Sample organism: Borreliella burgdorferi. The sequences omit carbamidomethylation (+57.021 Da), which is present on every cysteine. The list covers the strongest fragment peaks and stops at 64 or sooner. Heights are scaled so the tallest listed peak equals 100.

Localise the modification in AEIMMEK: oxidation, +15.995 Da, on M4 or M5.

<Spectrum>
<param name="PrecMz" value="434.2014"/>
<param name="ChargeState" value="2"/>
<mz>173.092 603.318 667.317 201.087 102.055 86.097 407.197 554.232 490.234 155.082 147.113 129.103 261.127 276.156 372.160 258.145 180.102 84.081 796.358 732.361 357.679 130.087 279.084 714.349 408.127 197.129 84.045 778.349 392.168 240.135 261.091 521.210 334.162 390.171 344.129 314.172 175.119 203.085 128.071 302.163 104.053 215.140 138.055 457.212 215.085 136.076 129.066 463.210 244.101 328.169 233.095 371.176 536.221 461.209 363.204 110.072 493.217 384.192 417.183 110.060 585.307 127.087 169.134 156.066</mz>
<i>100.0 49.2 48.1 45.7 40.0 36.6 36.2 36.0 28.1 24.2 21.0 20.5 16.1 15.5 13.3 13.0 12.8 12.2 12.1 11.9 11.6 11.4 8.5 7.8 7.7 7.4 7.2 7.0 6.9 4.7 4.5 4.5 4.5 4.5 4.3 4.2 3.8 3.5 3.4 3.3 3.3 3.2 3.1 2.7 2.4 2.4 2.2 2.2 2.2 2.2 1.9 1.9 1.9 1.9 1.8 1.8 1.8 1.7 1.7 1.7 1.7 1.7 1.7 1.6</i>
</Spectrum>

y3 at 407.197 and b4 at 461.209 can be explained by M4 but not by M5. The location is M4: AEIM[Oxidation]MEK.

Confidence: confident, 99%
Peak labels: 173.092 [a2], 603.318 [y5-CH4SO], 667.317 [y5], 201.087 [b2], 102.055 [imm(E)], 86.097 [imm(L/I)], 407.197 [y3], 554.232 [y4], 490.234 [y4-CH4SO], 147.113 [y1], 129.103 [y1-H2O], 261.127 [int IM[Oxidation]], 276.156 [y2], 258.145 [y2-H2O], 84.081 [imm(K-NH3)], 796.358 [y6], 732.361 [y6-CH4SO], 130.087 [y1-NH3], 279.084 [int M[Oxidation]M], 408.127 [int M[Oxidation]ME], 84.045 [imm(E-H2O)], 778.349 [y6-H2O], 392.168 [int IM[Oxidation]M], 261.091 [int ME], 521.210 [int EIM[Oxidation]M], 334.162 [y5 2+], 390.171 [y3-NH3], 314.172 [b3], 302.163 [y5-CH4SO 2+], 104.053 [imm(M)], 233.095 [int ME-CO], 536.221 [y4-H2O], 461.209 [b4]